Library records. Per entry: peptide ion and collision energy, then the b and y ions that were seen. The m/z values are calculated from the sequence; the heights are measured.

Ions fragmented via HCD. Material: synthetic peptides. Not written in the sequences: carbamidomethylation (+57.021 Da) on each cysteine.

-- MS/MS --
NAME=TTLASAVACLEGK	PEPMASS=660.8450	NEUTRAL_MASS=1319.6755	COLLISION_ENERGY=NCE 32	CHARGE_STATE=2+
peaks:
(934.466 100) (y9)
(1005.503 77) (y10)
(677.329 69) (y6)
(776.397 52) (y7)
(203.103 50) (b2)
(847.434 43) (y8)
(606.292 34) (y5)
(1118.587 33) (y11)
(316.187 25) (b3)
(204.134 21) (y2)
(446.261 19) (y4)
(333.177 16) (y3)
(387.224 12) (b4)
(147.113 6) (y1)
(545.293 6) (b6)
(988.513 4) (b10)
(388.702 2) (y7++)
(474.256 2) (b5)
(644.361 2) (b7)

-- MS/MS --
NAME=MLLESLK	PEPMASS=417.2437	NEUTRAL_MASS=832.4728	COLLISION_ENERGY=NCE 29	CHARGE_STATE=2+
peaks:
(589.356 100) (y5)
(702.440 56) (y6)
(245.132 21) (b2)
(347.229 20) (y3)
(476.271 17) (y4)
(147.113 9) (y1)
(260.197 6) (y2)
(351.723 1) (y6++)
(358.216 1) (b3)

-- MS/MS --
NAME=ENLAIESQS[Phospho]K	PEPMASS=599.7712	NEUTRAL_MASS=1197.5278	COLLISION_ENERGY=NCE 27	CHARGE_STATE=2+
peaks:
(771.328 100) (y6)
(842.366 81) (y7)
(244.093 72) (b2)
(357.177 55) (b3)
(147.113 27) (y1)
(658.244 27) (y5)
(955.450 25) (y8)
(529.202 21) (y4)
(428.214 15) (b4)

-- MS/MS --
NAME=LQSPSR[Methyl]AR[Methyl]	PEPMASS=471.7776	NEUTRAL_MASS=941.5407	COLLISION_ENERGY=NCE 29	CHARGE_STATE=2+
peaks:
(242.150 100) (b2)
(189.135 91) (y1)
(701.405 50) (y6)
(307.690 42) (y5++)
(415.236 27) (y7++)
(614.373 27) (y5)
(351.206 26) (y6++)
(754.421 20) (b7)
(329.182 17) (b3)
(426.235 16) (b4)

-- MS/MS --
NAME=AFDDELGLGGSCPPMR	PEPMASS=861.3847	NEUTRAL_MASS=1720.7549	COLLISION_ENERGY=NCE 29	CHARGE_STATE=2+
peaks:
(861.371 100) (y8)
(1031.476 87) (y10)
(500.265 29) (y4)
(1144.560 23) (y11)
(804.349 21) (y7)
(974.455 18) (y9)
(747.328 8) (y6)
(578.209 7) (b5)
(660.296 7) (y5)
(748.315 7) (b7)
(219.113 6) (b2)
(334.140 6) (b3)
(449.167 6) (b4)
(975.442 5) (b10)
(403.212 3) (y3)
(1273.603 3) (y12)
(1503.657 3) (y14)
(175.119 2) (y1)
(691.293 2) (b6)

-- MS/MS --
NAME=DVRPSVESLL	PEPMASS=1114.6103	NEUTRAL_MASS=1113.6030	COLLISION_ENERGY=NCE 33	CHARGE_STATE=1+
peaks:
(999.583 100) (y9)
(371.204 27) (b3)
(783.400 14) (b7)
(744.414 9) (y7)
(983.516 5) (b9)
(900.515 4) (y8)
(215.103 3) (b2)
(870.432 3) (b8)
(555.289 2) (b5)
(654.357 1) (b6)

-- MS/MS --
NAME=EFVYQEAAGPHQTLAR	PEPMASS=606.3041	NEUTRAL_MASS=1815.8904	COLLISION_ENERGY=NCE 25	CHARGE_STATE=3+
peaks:
(721.363 100) (y13++)
(575.802 62) (y11++)
(639.831 56) (y12++)
(277.118 39) (b2)
(770.897 38) (y14++)
(511.281 29) (y10++)
(440.243 19) (y8++)
(475.762 15) (y9++)
(376.187 11) (b3)
(879.480 7) (y8)
(411.733 4) (y7++)
(822.458 4) (y7)
(950.517 4) (y9)
(175.119 3) (y1)
(363.206 3) (y6++)
(460.288 3) (y4)
(588.346 3) (y5)
(246.156 2) (y2)
(1021.554 2) (y10)
(1150.596 2) (y11)